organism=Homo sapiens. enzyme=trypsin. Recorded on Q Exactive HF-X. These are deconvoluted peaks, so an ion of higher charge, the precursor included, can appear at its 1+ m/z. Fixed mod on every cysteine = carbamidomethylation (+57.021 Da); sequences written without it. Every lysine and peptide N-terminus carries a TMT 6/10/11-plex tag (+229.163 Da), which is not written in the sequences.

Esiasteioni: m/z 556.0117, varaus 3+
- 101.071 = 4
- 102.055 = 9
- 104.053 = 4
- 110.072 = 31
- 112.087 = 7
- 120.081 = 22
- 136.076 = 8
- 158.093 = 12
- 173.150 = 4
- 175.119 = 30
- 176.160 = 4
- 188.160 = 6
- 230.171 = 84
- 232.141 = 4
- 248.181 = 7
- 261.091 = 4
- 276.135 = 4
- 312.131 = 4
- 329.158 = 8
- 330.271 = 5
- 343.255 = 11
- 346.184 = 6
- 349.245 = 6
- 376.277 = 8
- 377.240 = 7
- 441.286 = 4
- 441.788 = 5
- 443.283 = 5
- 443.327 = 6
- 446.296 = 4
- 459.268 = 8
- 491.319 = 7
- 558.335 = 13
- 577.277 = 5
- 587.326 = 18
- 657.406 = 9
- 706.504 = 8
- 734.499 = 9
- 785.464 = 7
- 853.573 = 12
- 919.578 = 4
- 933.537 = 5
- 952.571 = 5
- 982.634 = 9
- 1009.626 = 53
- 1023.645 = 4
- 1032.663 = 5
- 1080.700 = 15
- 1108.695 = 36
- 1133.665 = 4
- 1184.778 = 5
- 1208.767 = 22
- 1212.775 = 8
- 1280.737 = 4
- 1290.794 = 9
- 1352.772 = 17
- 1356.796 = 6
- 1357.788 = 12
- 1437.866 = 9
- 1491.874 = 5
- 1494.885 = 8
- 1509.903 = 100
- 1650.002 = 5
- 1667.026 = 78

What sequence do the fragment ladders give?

The neutral mass of the precursor (m/z 556.0117, 3+) is 1665.013 Da.

y series | from C-terminus | start H2O + H+ (19.018):
y1 175.119: +156.101 = R
y2 232.141: +57.022 = G
y3 346.184: +114.043 = N
y4 459.268: +113.084 = L/I
y5 558.335: +99.067 = V
y6 657.406: +99.071 = V
y7 785.464: +128.058 = Q
Subtract the last y ion from the whole peptide (MH+): 880.56 = a stretch that the mass alone does not identify

b series, read from the N-terminus, beginning at a proton (1.007):
b1 377.240: +376.233 = F with the terminal +229.16
b2 734.499: +357.259 = K(+229.16)
b4 1009.626: +275.127 = possibly F + Q
b5 1108.695: +99.069 = V

The complement of y 785.464 lies 147.06 from b 734.499: F

FKFQVVINGR matches; calculated mass 1665.013 Da. Caveat: nothing in these steps tells L from I.

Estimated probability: 0.99
Annotated peaks: {"101.071": "imm. Q", "112.087": "imm. R-NH3", "120.081": "imm. F", "158.093": "y1-NH3", "175.119": "y1", "230.171": "intact tag", "232.141": "y2", "329.158": "y3-NH3", "346.184": "y3", "349.245": "a1", "377.240": "b1", "441.286": "b3++", "459.268": "y4", "558.335": "y5", "657.406": "y6", "706.504": "a2", "734.499": "b2", "785.464": "y7", "853.573": "a3", "1009.626": "b4", "1080.700": "a5", "1108.695": "b5"}